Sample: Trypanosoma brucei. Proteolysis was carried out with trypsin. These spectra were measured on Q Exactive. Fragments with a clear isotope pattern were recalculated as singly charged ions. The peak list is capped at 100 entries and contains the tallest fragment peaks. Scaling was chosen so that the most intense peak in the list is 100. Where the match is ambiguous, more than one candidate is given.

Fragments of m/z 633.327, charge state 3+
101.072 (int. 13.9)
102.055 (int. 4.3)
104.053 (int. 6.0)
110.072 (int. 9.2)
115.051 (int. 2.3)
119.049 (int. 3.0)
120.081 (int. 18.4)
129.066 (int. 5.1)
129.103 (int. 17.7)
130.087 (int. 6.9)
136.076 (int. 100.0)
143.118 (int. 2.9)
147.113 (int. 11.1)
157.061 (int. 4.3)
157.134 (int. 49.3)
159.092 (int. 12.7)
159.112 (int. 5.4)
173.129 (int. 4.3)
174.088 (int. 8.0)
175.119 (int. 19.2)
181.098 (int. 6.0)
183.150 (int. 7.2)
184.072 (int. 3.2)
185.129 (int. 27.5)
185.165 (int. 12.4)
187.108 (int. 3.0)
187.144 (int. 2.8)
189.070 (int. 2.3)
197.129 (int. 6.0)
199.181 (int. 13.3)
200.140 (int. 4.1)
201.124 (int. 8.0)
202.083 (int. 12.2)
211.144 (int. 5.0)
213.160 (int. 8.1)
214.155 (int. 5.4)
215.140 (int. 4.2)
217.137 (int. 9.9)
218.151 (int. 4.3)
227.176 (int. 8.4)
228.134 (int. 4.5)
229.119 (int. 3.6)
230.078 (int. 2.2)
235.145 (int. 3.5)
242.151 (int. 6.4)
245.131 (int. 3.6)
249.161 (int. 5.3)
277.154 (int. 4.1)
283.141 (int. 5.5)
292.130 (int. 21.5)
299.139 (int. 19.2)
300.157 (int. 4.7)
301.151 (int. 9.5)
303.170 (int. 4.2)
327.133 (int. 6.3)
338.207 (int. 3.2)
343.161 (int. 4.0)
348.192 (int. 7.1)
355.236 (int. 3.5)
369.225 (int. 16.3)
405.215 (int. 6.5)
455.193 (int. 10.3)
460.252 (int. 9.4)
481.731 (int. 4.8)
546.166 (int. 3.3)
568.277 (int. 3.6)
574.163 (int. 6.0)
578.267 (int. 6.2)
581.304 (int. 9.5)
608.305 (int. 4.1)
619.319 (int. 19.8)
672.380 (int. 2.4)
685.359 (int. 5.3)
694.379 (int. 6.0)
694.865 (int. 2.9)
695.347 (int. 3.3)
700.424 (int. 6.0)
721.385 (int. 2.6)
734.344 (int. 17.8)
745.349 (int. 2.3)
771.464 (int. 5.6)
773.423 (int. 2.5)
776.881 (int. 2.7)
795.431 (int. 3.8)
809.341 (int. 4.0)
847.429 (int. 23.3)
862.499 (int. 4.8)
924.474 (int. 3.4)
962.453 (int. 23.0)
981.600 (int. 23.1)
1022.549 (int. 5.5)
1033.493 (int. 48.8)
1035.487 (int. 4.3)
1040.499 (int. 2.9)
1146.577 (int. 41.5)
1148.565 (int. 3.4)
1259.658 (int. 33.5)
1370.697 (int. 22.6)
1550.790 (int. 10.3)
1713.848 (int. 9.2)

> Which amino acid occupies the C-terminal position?
Arginine, i.e. R.

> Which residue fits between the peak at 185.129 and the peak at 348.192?
A difference of 163.063 is observed; it matches tyrosine (Y), residue mass 163.063.

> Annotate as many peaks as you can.
175.119 = y1, 619.319 = y5, 734.344 = y6, 847.429 = y7, 962.453 = y8, 481.731 = y8²⁺, 1033.493 = y9, 1146.577 = y10, 1259.658 = y11, 1550.790 = y13, 1713.848 = y14, 185.129 = b2, 348.192 = b3, 1370.697 = y12-NH3, 685.359 = y12-H2O²⁺, 157.134 = a2, 199.181 = int(LL-CO), 201.124 = int(DL-CO), 202.083 = int(ND-CO), 214.155 = int(QL-CO), 227.176 = int(LL), 229.119 = int(DL), 230.078 = int(ND), 242.151 = int(QL), 249.161 = int(LY-CO), 277.154 = int(LY), 292.130 = int(YQ), 299.139 = int(YY-CO), 300.157 = int(LAD), 327.133 = int(YY), 355.236 = int(QLL), 405.215 = int(YQL), 455.193 = int(YYQ), 568.277 = int(LYYQ), 101.072 = imm Q, 136.076 = imm Y

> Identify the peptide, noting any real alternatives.
1) ALYYQLLADLDSKNDR (confident)

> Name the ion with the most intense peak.
The peak at m/z 136.076 is the ion imm Y, which here means the immonium ion of tyrosine.